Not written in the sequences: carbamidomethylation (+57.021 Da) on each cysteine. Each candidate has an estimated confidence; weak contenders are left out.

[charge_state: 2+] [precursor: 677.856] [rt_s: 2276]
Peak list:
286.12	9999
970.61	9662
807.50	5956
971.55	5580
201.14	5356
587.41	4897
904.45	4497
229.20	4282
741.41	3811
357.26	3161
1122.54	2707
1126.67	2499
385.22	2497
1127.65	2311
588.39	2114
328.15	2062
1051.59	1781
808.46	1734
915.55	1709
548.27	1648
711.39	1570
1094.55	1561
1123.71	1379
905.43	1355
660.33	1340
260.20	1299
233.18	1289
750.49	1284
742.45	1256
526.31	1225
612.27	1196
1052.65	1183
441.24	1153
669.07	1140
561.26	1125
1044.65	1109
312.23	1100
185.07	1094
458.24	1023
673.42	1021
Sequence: DLGVYGYPMVIK
Reliability: 0.99
Elemental formula: C64H99N13O17S
Monoisotopic mass: 1353.7003 Da
Share of listed intensity explained: 64%
Explained peaks:
201.14	a2
229.20	b2
260.20	y2
286.12	b3
357.26	a4
385.22	b4
548.27	b5
587.41	y5
588.39	y5 iso1
669.07	parent-H2O(2+)
750.49	y6
807.50	y7
808.46	y7 iso1
970.61	y8
971.55	y8 iso1
1051.59	y9-H2O
1052.65	y9-H2O iso1
1126.67	y10

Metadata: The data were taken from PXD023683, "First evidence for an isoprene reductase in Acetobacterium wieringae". The sample: organism: enrichment culture (Acetobacterium wieringae and Comamonas sp.); material: cells; medium: H2/bicarbonate minimal medium; treatment: isoprene; time: 10 days. The digestion used trypsin. Recorded with HCD fragmentation (instrument: Orbitrap Fusion Lumos). The fragment scans are low resolution (about ±0.5 m/z).